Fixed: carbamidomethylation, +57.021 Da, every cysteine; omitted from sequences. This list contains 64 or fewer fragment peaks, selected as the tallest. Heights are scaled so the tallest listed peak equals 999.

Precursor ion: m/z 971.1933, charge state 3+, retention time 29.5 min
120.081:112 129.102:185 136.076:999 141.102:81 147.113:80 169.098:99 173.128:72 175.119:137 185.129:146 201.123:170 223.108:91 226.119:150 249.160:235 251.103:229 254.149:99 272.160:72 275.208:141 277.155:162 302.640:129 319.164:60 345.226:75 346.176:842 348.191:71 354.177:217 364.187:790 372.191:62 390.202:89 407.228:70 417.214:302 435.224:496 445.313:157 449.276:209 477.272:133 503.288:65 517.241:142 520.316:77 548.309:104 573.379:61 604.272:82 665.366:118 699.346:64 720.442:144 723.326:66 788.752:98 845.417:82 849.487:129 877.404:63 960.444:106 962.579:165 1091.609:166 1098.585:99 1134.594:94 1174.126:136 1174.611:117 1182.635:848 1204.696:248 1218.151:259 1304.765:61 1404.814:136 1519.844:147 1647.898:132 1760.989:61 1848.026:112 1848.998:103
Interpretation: ISYIAPAGQYSLQDTVLELEFQGIKK
Estimated probability: 99%
Mods: none
Theoretical neutral mass: 2910.5379 Da
Explained intensity: 82%
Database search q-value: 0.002
Source protein: V-type proton ATPase catalytic subunit A (LOC100842214, I1GVU2)
Protein's organism: Brachypodium distachyon
Measured neutral mass: 2910.558 Da
Order taken from the database: I1-S2, P6-A7, G8-Y10, T15-V16, G23-I24
Marked peaks: y1 = 147.113, y2 = 275.208, y4 = 445.313, y5 = 573.379, y6 = 720.442, y7 = 849.487, y8 = 962.579, y9 = 1091.609, y10 = 1204.696, y12 = 1404.814, y13 = 1519.844, y14 = 1647.898, y15 = 1760.989, y16 = 1848.026, y19(2+) = 1098.585, y21(2+) = 1182.635, y22(2+) = 1218.151, b2 = 201.123, b3 = 364.187, b4 = 477.272, b5 = 548.309, y1-18 = 129.102, y21-17(2+) = 1174.126, b3-18 = 346.176, a2 = 173.128, a4 = 449.276, a5 = 520.316, int(AP-28) = 141.102, int(AP) = 169.098, int(IA) = 185.129, int(SY-28) = 223.108, int(PAG) = 226.119, int(YI-28) = 249.160, int(SY) = 251.103, int(YI) = 277.155, int(YIA) = 348.191, int(PAGQ) = 354.177, int(LEF-18) = 372.191, int(LEF) = 390.202, int(SYIA) = 435.224, int(PAGQY) = 517.241, int(PAGQYS) = 604.272, F immonium = 120.081, Y immonium = 136.076

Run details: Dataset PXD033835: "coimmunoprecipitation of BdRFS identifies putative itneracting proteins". Source species: Brachypodium distachyon. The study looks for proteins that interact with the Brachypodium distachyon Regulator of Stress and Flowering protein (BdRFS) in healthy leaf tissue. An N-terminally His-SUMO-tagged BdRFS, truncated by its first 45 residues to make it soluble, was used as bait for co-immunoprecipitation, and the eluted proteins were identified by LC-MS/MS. Conditions of this sample: material: leaf; health: healthy; extract: co-immunoprecipitation eluate, in-gel trypsin digest. Cleaved with trypsin. Measured on Q Exactive HF (HCD).